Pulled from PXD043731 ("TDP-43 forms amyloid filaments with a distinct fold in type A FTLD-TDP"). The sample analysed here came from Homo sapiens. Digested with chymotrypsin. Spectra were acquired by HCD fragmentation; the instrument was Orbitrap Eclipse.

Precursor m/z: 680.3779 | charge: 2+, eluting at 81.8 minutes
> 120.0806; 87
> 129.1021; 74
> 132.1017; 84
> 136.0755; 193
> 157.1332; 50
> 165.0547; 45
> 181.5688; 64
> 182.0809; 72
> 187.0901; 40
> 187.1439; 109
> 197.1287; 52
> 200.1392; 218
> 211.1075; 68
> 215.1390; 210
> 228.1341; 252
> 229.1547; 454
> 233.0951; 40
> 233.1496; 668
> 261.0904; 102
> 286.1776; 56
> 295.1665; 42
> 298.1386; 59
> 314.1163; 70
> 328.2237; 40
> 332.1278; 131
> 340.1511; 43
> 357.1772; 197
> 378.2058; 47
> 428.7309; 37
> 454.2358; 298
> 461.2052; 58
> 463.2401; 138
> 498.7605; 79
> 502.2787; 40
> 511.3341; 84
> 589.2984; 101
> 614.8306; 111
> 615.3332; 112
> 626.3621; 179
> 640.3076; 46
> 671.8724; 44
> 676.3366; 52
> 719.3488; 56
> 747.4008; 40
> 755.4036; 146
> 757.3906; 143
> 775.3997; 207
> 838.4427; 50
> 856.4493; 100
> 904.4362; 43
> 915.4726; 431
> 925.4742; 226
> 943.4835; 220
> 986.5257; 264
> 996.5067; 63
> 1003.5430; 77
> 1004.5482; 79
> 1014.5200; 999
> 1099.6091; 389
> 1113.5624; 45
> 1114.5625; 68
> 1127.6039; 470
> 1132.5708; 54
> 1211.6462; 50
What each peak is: 132.1017 y1 +L, 233.1496 y2 +T, 511.3341 b4, 626.3621 b5 +D, 755.4036 b6 +E, 378.2058 b6++, 856.4493 b7 +T, 428.7309 b7++, 943.4835 b8 +S, 1014.5200 b9 +A, 1127.6039 b10 +I, 614.8306 b11++ +T, 215.1390 y2-H2O, 328.2237 y3-H2O, 838.4427 b7-H2O, 925.4742 b8-H2O, 463.2401 b8-H2O++, 996.5067 b9-H2O, 498.7605 b9-H2O++, 986.5257 a9, 1099.6091 a10, 286.1776 internal-AIT, 615.3332 b11++ isotope
Rank 1: RQLLDETSAITL
Est. probability: 99%
PTMs: none
Chemical formula: C58H102N16O21
Precursor mass error: +0.5 ppm
Share of listed intensity explained: 52%
Bond coverage: 8 of 11
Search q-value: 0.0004
From protein: Transcription elongation regulator 1 (TCERG1, O14776)
Location: 962-973
Organism: Homo sapiens